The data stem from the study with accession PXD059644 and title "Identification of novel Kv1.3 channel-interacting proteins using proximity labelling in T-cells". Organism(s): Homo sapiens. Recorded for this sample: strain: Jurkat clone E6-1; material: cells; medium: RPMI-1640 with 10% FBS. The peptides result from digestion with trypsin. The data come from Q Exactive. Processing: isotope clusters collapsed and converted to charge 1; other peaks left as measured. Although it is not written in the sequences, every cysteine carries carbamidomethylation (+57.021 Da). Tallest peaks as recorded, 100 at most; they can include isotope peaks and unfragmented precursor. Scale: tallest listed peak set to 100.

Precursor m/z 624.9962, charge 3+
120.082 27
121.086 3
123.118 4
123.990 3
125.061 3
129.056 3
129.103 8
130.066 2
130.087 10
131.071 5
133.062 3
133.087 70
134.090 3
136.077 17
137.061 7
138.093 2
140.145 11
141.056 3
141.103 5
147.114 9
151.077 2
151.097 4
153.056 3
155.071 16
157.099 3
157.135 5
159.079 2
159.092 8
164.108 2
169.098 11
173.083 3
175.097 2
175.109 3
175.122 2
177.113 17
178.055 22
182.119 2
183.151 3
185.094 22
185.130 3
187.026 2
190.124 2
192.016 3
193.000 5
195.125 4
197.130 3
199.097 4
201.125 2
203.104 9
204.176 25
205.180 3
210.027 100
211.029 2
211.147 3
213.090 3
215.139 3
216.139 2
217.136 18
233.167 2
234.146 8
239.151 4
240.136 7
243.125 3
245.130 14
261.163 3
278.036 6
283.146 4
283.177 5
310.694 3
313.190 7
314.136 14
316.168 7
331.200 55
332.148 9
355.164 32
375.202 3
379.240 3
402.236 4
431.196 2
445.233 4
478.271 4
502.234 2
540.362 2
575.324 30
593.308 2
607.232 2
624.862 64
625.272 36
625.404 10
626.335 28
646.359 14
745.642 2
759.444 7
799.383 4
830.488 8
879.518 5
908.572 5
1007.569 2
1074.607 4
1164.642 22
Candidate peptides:
  TTELPAADPFALAPFPSK (99%)
PTMs: none | Formula: C88H133N19O26 | Theoretical neutral mass: 1871.9669 Da | Precursor mass error: -0.1 ppm | Share of listed intensity explained: 32% | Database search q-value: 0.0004 | Protein match: Uncharacterized protein FLJ45252 (Q6ZSR9) | Taxon: Homo sapiens | Precursor neutral mass: 1871.967 Da | Order taken from the database: P5-D8, P9-F10
Peak labels: y3 331.200 | internal-PAAD 355.164 | y5 575.324 | imm F 120.082 | b2-H2O 185.094 | y6 646.359 | b3-H2O 314.136 | y1-NH3 130.087 | b3 332.148 | b2 203.104 | y1 147.114 | y1-H2O 129.103 | y8 830.488 | y2 234.146 | internal-PFA 316.168 | y3-H2O 313.190 | internal-PAA 240.136 | y7 759.444 | y4 478.271 | y10 1074.607 | b8 799.383 | b4 445.233 | y3-H2O^2 157.099 | a2 175.109 | imm F M+1 121.086 | internal-ADPF 431.196 | y2-H2O 216.139